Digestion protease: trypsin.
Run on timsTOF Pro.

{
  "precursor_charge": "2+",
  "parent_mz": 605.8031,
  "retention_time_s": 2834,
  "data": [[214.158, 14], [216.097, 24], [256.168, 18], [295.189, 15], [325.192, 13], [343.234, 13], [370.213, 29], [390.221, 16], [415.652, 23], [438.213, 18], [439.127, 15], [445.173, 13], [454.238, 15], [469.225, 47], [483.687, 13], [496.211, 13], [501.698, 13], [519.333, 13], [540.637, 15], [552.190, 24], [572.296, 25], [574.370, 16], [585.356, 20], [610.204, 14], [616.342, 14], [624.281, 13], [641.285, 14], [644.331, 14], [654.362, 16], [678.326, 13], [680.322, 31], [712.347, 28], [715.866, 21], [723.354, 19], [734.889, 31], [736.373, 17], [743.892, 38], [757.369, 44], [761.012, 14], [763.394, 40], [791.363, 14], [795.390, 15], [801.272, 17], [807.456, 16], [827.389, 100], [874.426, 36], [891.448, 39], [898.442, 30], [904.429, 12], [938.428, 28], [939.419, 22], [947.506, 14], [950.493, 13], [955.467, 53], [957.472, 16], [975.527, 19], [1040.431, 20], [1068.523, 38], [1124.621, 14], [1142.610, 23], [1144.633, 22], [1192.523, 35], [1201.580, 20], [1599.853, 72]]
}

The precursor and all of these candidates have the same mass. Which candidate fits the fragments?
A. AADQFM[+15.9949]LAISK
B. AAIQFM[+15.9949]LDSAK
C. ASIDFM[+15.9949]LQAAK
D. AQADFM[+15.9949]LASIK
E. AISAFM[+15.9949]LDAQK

(B)
Matched b and y ions: 1 for A, 6 for B, 0 for C, 0 for D and 0 for E.

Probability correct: 98%
Identified fragments:
| m/z | ion |
|---|---|
| 256.168 | b3 |
| 469.225 | y8-18^2 |
| 678.326 | b6 |
| 680.322 | y6 |
| 763.394 | y7-64 |
| 827.389 | y7 |
| 891.448 | y8-64 |
| 938.428 | y8-17 |
| 955.467 | y8 |
| 1068.523 | y9 |